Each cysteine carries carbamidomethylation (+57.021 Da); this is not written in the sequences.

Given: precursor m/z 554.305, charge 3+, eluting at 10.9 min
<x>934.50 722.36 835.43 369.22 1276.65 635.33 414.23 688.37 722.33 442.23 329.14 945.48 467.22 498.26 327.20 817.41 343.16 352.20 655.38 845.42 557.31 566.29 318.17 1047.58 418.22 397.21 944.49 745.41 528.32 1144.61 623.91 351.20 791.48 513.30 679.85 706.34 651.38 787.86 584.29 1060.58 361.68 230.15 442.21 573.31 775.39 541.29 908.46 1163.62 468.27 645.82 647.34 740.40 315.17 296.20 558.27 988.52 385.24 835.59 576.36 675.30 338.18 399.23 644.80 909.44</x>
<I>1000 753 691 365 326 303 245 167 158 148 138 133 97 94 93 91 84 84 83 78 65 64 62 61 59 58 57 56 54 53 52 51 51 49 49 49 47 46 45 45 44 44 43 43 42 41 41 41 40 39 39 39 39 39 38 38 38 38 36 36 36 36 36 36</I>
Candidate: TALVDNIVISHEPPR
Confidence: 0.99
Other possibilities: none
Theoretical neutral mass: 1659.8944 Da | Bonds covered: 9 of 14 | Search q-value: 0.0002 | Source protein: Cilia- and flagella-associated protein 251 (Cfap251, E9Q743) | Position in protein: 299-313 | Neutral mass: 1659.893 Da
Fragment assignments:
ion	m/z
y5^2	318.17
internal NIV	327.20
internal VDN	329.14
internal ISH	338.18
internal DNI	343.16
y3-17	352.20
y6^2	361.68
y3	369.22
b4	385.24
y7^2	418.22
internal LVDN	442.23
internal ISHE	467.22
y4	498.26
b11-18^2	573.31
y5	635.33
y12-17^2	679.85
y12^2	688.37
y6	722.36
y7	835.43
y8	934.50
y9	1047.58
y10-17	1144.61
b11	1163.62
y11	1276.65

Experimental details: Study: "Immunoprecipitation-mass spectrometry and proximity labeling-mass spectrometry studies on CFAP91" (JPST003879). The sample was taken from Mus musculus. The peptides come from proteins digested with trypsin.